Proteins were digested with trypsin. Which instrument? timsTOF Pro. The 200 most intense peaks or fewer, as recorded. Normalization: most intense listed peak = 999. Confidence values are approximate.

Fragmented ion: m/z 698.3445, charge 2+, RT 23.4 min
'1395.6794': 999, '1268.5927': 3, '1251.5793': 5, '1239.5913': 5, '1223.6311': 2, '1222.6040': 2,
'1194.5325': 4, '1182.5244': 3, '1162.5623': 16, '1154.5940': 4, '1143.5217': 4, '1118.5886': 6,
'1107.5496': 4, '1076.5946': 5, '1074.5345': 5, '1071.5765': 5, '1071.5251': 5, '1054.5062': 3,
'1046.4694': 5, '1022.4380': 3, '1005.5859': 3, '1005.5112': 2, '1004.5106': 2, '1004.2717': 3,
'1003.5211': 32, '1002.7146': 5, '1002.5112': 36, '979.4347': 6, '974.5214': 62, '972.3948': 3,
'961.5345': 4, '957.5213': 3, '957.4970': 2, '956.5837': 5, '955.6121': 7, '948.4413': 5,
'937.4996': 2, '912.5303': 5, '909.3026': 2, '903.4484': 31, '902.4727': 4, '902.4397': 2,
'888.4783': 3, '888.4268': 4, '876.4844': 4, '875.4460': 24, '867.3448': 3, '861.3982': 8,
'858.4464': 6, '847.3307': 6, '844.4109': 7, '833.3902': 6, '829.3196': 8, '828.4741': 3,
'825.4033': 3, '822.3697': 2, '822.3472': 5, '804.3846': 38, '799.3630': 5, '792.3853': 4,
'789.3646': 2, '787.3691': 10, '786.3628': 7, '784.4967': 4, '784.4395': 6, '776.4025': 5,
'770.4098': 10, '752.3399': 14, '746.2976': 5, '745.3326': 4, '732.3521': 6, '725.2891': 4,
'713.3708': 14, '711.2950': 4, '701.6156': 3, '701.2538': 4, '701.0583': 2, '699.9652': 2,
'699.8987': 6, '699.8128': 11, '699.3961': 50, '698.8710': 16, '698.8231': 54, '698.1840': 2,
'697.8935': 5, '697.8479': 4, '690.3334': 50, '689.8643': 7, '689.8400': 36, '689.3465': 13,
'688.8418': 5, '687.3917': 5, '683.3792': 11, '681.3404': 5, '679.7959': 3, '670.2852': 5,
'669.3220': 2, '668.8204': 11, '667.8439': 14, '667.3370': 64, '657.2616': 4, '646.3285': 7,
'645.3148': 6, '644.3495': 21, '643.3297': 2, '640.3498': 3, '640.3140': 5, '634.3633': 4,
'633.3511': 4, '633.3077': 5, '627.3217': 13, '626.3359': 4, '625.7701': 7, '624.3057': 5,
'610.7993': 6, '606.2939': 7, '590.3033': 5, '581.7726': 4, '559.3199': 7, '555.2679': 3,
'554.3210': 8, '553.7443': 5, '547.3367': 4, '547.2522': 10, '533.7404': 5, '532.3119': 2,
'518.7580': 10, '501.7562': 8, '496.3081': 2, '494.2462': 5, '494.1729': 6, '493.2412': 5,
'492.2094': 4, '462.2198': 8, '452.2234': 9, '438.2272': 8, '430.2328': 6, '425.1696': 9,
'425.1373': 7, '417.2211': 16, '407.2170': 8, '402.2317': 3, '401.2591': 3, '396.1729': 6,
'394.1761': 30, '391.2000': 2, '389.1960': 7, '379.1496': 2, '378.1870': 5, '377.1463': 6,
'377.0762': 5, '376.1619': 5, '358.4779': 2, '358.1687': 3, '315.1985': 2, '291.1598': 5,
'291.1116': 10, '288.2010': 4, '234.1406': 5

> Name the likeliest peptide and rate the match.
RPYINC[Carbamidomethyl]VVC[Carbamidomethyl]SK, probability 99%

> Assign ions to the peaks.
y(2) = 234.14; y(3) = 394.18; y(4) = 493.24; y(6) = 752.34; y(10) = 1239.59; b(3) = 417.22; b(5) = 644.35; b(6) = 804.38; b(7) = 903.45; b(7)^2 = 452.22; b(8) = 1002.51; b(8)^2 = 501.76; b(9) = 1162.56; b(9)^2 = 581.77; y(3)-H2O = 376.16; y(3)-NH3 = 377.15; b(5)-H2O = 626.34; b(5)-NH3 = 627.32; b(6)-H2O = 786.36; b(6)-NH3 = 787.37; a(8) = 974.52; prec-H2O^2 = 689.35; prec-NH3^2 = 689.84; prec = 1395.68; b(8)+i = 1003.52

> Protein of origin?
Retinoic acid receptor responder protein 2 (LOC123741599, A0ABM3EH65, Salmo salar), residues 107 to 117.

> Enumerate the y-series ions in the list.
y2, y3, y4, y6 and y10.

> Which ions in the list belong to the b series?
b3, b5, b6, b7, b8 and b9.